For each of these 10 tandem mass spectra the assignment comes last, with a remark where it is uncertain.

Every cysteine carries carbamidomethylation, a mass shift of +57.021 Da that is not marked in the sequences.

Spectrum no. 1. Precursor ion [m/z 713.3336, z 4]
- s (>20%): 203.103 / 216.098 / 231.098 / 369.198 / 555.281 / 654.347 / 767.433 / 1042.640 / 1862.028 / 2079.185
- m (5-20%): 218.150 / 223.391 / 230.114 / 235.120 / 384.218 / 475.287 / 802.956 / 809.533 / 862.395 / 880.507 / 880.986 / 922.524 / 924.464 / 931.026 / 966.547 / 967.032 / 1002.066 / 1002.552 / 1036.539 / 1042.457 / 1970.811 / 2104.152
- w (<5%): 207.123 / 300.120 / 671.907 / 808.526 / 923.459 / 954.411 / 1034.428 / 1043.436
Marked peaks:
  369.198 y3
  555.281 y4
  654.347 y5
  767.433 y6
  384.218 y6^2
  880.507 y7
  216.098 b2
  1970.811 b17
  1042.457 b18^2
Proposed peptide: SQDEEHIGHVMKEM[Oxidation]DGMIIVWGHR (low) or SQDEEHIGHVM[Oxidation]KEMDGMIIVWGHR (very low) or SQDEEHIGHVMKEMDGM[Oxidation]IIVWGHR (very low)
Source protein: Uncharacterized protein (NVIE_010650, A0A060HNZ6); Taxon: Nitrososphaera viennensis

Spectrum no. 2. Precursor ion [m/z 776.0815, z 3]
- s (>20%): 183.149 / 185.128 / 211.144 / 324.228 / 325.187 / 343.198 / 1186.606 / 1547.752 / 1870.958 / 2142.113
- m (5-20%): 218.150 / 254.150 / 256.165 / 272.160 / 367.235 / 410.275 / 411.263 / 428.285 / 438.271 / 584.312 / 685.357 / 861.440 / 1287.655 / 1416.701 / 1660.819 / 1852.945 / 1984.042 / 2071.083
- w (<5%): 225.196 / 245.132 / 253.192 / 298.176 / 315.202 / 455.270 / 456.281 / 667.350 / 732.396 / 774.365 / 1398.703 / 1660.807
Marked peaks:
  218.150 y2
  732.396 y6
  861.440 y7
  1186.606 y10
  1287.655 y11
  1416.701 y12
  774.365 y13^2
  1660.819 y14
  1870.958 y16
  1984.042 y17
  2071.083 y18
  2142.113 y19
  185.128 b2
  256.165 b3
  343.198 b4
  456.281 b5
  1852.945 y16-H2O
  325.187 b4-H2O
  438.271 b5-H2O
  315.202 a4
  428.285 a5
  183.149 internal LP-CO
  211.144 internal LP
  245.132 internal IM
  254.150 internal IAS-H2O
  272.160 internal IAS
  298.176 internal SLP
  324.228 internal LPI
  411.263 internal SLPI
  455.270 internal PIIM
  584.312 internal PIIME
  685.357 internal PIIMET
Proposed peptide: AIASLPIIMETPIDEKRDDAK (high)
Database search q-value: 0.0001; Source protein: Probable endonuclease 4 (nfo, A0A060HHG5); Taxon: Nitrososphaera viennensis

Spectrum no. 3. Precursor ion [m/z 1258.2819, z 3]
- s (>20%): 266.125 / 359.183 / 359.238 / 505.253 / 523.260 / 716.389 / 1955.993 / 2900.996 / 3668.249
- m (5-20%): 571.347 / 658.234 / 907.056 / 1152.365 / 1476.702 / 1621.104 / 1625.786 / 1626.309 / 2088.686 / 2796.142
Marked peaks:
  359.238 y3
  716.389 y6
  1625.786 y30^2
  266.125 b3
  523.260 b5
  505.253 b5-H2O
Proposed peptide: GHAKEPIAFGLNAVVGDFMLDDAEGQMDKLEDAIR (low)

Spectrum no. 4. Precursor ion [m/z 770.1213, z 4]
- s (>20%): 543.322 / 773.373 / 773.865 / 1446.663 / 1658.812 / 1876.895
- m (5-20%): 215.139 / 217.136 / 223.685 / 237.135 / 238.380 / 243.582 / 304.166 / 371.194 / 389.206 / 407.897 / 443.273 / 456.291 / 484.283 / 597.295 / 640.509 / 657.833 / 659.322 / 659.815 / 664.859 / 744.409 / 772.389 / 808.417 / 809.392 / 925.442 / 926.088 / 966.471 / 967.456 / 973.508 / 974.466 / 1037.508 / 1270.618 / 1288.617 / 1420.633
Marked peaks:
  456.291 y4
  543.322 y5
  772.389 y7
  659.322 y11^2
  1446.663 y12
  773.373 y13^2
  1658.812 y14
  597.295 y15^3
  1876.895 y16
  974.466 y17^2
  925.442 y24^3
  304.166 b3
  1288.617 b12
  1270.618 b12-H2O
Proposed peptide: GVFPLRDDETASMIVEMREENDSPLAR (fairly high)
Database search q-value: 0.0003; Source protein: Lysine biosynthesis enzyme (lysX2, A0A060HKA9); Taxon: Nitrososphaera viennensis

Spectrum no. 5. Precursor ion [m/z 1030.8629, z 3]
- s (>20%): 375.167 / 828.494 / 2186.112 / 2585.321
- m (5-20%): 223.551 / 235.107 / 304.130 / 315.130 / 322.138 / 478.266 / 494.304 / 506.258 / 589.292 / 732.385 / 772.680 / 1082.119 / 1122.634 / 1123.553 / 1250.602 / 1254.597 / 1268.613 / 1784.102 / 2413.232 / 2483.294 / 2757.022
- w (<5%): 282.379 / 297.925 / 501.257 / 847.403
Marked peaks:
  732.385 y6
  847.403 y7
  1123.553 y9
  2186.112 y19
  2413.232 y21
  2585.321 y23
  235.107 b2
  322.138 b3
  506.258 b5
  304.130 b3-H2O
  375.167 b4-H2O
  589.292 b6-H2O
  478.266 a5
Proposed peptide: AYSALTANLPGSAHKEIKDYLDSDLLER (fairly high)
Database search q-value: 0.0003; Source protein: Putative CRISPR-associated helicase and HD nuclease Cas3 (cas3-1, A0A060HLA6); Taxon: Nitrososphaera viennensis

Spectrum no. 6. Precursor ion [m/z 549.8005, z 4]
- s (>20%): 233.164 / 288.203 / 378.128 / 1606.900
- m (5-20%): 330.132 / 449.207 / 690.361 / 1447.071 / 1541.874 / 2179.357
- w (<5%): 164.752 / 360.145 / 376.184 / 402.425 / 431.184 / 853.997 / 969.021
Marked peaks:
  690.361 y6
  1606.900 y14
  376.184 b3
  233.164 a2
  330.132 internal DDV
  378.128 internal FDD
Proposed peptide: IFDDVFATKEKVITEELAK (low)

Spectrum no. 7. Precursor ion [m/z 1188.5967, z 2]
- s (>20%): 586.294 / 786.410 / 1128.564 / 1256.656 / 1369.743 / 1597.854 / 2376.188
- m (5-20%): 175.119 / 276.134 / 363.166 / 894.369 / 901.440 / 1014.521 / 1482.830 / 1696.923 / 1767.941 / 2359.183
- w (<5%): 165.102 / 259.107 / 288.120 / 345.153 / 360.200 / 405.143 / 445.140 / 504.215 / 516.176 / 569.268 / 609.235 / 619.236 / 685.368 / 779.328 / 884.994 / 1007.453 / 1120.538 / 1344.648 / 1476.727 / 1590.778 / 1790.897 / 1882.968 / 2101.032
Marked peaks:
  175.119 y1
  360.200 y3
  586.294 y5
  685.368 y6
  786.410 y7
  901.440 y8
  1014.521 y9
  1128.564 y10
  1256.656 y11
  1369.743 y12
  1482.830 y13
  1597.854 y14
  1696.923 y15
  1767.941 y16
  1882.968 y17
  2101.032 y19
  276.134 b2
  363.166 b3
  609.235 b5
  779.328 b7
  894.369 b8
  1007.453 b9
  1120.538 b10
  1590.778 b14
  1790.897 b16
  569.268 y5-NH3
  259.107 b2-NH3
  345.153 b3-H2O
  1344.648 b12-H2O
  2376.188 parent
  405.143 internal SMDA
Proposed peptide: FQSMDAVDILKNIDTVPENAR (high)
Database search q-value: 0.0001; Source protein: Superoxide dismutase (sodA, A0A060HP82); Taxon: Nitrososphaera viennensis

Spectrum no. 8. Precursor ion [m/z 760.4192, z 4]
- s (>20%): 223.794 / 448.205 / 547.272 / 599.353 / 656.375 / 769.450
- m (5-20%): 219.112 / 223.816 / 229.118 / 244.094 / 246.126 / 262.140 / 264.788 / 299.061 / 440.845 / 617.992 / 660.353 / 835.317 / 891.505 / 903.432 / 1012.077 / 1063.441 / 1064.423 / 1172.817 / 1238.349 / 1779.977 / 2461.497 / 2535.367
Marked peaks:
  262.140 y2
  448.205 y4
  547.272 y5
  660.353 y6
  903.432 y8
  599.353 y17^3
  891.505 b16^2
  1012.077 b19^2
Proposed peptide: TVKPVFNLNDDIIRGVLAGINELVGEDK (fairly high)
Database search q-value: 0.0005; Source protein: Zinc-ribbon domain-containing protein (NVIE_018880, A0A060HRI8); Taxon: Nitrososphaera viennensis

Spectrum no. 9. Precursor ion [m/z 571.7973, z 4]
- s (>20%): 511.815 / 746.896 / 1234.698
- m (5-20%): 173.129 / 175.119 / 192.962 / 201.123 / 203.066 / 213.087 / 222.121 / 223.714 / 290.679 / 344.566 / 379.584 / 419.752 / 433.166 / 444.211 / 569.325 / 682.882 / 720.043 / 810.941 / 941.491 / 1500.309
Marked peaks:
  175.119 y1
  419.752 y7^2
  511.815 y9^2
  569.325 y10^2
  1234.698 y11
  746.896 y13^2
  810.941 y14^2
  444.211 b5
  173.129 internal VT-CO
  201.123 internal VT
  203.066 internal SD
  213.087 internal PD
Proposed peptide: GASDLGYKEEPDAILVTHGRR (fairly high)
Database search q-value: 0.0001; Source protein: Putative beta-lactamase domain protein (NVIE_022830, A0A060HIZ0); Taxon: Nitrososphaera viennensis

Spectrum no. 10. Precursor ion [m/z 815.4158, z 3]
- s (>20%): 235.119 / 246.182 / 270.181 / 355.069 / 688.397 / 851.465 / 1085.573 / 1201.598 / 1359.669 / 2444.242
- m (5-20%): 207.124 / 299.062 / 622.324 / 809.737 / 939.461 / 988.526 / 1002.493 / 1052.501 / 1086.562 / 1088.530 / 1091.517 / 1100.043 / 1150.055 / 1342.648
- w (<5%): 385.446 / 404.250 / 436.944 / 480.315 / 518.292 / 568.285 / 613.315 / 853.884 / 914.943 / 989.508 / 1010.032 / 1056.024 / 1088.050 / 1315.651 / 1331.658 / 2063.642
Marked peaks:
  246.182 y2
  404.250 y4
  518.292 y5
  688.397 y7
  851.465 y8
  988.526 y9
  1085.573 y10
  622.324 y12^2
  1052.501 y19^2
  1088.050 y20^2
  270.181 b3
  989.508 b9
  1086.562 b10
  1201.598 b11
  1359.669 b13
  1100.043 b21^2
  613.315 y12-H2O^2
  1342.648 b13-NH3
  1091.517 b21-NH3^2
  809.737 parent-NH3^3
  2444.242 parent
  207.124 internal PH-CO
  235.119 internal PH
  568.285 internal PHYAV
Proposed peptide: VGIATNYRNPDGTPHYAVNSAVK (high)
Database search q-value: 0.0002; Source protein: Uncharacterized protein (NVIE_008080, A0A060HIA2); Taxon: Nitrososphaera viennensis

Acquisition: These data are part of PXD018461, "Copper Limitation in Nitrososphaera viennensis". The sample analysed here came from Nitrososphaera viennensis EN76. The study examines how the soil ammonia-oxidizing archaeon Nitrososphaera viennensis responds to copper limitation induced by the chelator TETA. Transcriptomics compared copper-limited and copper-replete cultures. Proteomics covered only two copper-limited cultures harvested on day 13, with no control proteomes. Enzyme: trypsin. Data were collected on Q Exactive Plus. The software merged each recognised isotope cluster into one peak at charge 1.